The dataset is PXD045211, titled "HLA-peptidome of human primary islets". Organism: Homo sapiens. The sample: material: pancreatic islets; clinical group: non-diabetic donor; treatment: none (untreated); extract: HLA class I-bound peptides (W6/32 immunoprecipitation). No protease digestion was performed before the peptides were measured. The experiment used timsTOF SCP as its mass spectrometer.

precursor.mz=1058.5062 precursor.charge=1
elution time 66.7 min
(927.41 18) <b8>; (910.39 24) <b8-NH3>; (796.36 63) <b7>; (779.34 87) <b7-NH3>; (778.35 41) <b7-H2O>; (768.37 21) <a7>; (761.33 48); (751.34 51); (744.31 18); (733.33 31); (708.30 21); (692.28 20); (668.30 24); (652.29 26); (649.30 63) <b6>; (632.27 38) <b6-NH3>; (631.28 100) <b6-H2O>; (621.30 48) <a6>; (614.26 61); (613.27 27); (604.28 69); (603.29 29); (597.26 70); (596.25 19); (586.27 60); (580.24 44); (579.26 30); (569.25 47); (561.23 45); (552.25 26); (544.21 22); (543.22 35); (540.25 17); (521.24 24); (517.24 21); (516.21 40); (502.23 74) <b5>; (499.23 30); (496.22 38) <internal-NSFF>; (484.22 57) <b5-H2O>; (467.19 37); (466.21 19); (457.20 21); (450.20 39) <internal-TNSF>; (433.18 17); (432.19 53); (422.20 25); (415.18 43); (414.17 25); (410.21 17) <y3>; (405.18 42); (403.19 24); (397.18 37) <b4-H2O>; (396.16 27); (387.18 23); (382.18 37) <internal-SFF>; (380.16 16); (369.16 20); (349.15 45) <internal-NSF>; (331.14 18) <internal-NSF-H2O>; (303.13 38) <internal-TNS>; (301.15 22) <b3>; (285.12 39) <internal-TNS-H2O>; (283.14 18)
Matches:
- AQTNSFFML 99%
Precursor error: +8.2 ppm; Share of listed intensity explained: 41%; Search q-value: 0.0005; Species: Homo sapiens; Measured neutral mass: 1057.499 Da; Residues whose order the peaks leave open: A1-T3, N4-S5